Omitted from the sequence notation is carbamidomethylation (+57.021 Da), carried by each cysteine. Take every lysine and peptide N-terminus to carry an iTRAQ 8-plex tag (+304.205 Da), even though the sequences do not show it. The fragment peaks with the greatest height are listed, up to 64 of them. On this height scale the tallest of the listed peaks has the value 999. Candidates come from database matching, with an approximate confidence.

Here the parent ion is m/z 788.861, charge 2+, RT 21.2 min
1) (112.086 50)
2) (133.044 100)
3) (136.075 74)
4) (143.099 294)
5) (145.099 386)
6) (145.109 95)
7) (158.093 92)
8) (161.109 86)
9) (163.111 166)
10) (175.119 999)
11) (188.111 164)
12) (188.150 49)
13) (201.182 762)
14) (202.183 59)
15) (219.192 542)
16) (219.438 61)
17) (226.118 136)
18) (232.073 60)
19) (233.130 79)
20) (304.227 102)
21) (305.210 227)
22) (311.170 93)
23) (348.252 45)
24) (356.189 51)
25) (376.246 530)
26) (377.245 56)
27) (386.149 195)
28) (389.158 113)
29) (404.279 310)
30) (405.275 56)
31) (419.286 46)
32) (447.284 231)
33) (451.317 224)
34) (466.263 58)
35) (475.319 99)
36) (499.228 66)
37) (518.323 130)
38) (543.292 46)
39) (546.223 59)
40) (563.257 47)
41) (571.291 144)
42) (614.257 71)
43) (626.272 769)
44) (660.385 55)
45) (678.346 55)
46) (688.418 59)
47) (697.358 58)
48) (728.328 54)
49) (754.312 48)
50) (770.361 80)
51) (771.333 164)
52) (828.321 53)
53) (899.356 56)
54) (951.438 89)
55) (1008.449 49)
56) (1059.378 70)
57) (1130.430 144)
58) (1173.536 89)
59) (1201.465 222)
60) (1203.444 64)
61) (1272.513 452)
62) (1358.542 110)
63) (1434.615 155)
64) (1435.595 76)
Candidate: AAACASDGYCAR - confident
Calculated mass: 1575.7077 Da | Intensity explained: 41% | Species: Penaeus vannamei | Observed mass: 1575.707 Da
Interpreted peaks:
1) (112.086 50) [R-NH3 immonium]
2) (133.044 100) [C(cam) immonium]
3) (136.075 74) [Y immonium]
4) (143.099 294) [unknown]
5) (145.099 386) [unknown]
6) (145.109 95) [unknown]
7) (158.093 92) [y1-NH3]
8) (161.109 86) [unknown]
9) (163.111 166) [unknown]
10) (175.119 999) [y1]
11) (188.111 164) [unknown]
12) (188.150 49) [unknown]
13) (201.182 762) [unknown]
14) (202.183 59) [unknown]
15) (219.192 542) [unknown]
16) (219.438 61) [unknown]
17) (226.118 136) [unknown]
18) (232.073 60) [unknown]
19) (233.130 79) [unknown]
20) (304.227 102) [unknown]
21) (305.210 227) [whole tag]
22) (311.170 93) [unknown]
23) (348.252 45) [a1]
24) (356.189 51) [unknown]
25) (376.246 530) [b1]
26) (377.245 56) [unknown]
27) (386.149 195) [unknown]
28) (389.158 113) [y3-NH3]
29) (404.279 310) [unknown]
30) (405.275 56) [unknown]
31) (419.286 46) [a2]
32) (447.284 231) [b2]
33) (451.317 224) [unknown]
34) (466.263 58) [unknown]
35) (475.319 99) [unknown]
36) (499.228 66) [unknown]
37) (518.323 130) [b3]
38) (543.292 46) [unknown]
39) (546.223 59) [unknown]
40) (563.257 47) [unknown]
41) (571.291 144) [unknown]
42) (614.257 71) [unknown]
43) (626.272 769) [y5]
44) (660.385 55) [unknown]
45) (678.346 55) [b4]
46) (688.418 59) [unknown]
47) (697.358 58) [unknown]
48) (728.328 54) [unknown]
49) (754.312 48) [unknown]
50) (770.361 80) [unknown]
51) (771.333 164) [unknown]
52) (828.321 53) [y7]
53) (899.356 56) [y8]
54) (951.438 89) [b7]
55) (1008.449 49) [b8]
56) (1059.378 70) [y9]
57) (1130.430 144) [y10]
58) (1173.536 89) [unknown]
59) (1201.465 222) [y11]
60) (1203.444 64) [unknown]
61) (1272.513 452) [unknown]
62) (1358.542 110) [unknown]
63) (1434.615 155) [unknown]
64) (1435.595 76) [unknown]

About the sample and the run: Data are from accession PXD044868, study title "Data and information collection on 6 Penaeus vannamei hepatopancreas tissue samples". The sample derives from Penaeus vannamei. Experimental condition: material: hepatopancreas; treatment: white spot syndrome virus infection; time: 12 h post infection. The peptides come from proteins digested with trypsin. Acquisition was done on Q Exactive HF.